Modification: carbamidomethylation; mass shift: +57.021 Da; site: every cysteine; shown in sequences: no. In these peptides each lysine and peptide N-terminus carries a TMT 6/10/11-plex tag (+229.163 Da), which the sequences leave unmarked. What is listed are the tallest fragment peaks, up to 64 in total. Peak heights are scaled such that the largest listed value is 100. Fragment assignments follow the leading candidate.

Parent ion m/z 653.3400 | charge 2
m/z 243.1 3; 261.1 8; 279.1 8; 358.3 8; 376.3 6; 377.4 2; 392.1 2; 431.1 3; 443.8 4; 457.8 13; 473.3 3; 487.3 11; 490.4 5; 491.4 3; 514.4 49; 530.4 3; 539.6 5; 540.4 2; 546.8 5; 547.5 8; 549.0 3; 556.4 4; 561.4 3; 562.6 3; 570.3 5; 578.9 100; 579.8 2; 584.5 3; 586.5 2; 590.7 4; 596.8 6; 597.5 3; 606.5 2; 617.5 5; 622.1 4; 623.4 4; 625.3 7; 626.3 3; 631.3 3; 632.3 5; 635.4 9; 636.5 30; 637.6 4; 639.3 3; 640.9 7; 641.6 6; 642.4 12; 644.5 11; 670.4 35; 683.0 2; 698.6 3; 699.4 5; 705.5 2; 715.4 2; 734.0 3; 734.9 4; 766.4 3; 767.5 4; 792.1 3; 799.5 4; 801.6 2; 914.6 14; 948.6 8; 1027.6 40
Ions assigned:
279.1,y(2) +EM
392.1,y(3) +L
636.5,y(5) +PF
948.6,y(8) +PTN
358.3,b(1) +Q
556.4,b(3) +PT
670.4,b(4) +N
767.5,b(5) +P
914.6,b(6) +F
1027.6,b(7) +L
261.1,y(2)-H2O
642.4,a(4)
644.5,p-H2O++
637.6,y(5) isotope
Interpretation: QPTNPFLEM (99%)
Explained intensity: 35%
Bond coverage: 6 of 8
Order not fixed by the main ion series: P2-T3, E8-M9

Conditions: Sample origin: Homo sapiens. Experimental condition: run type: fraction series; strain: Jurkat; material: cells; health: T-cell acute lymphoblastic leukemia cell line; time: 4 hours; tmt channels: vehicle (DMSO) x3, ALV1 1 µM, ALV2 1 µM; fraction: 20. Digestion of the proteins employed trypsin. Recorded with CID fragmentation (instrument: Orbitrap Fusion Lumos). Fragment masses are of low resolution, good to about 0.5 m/z.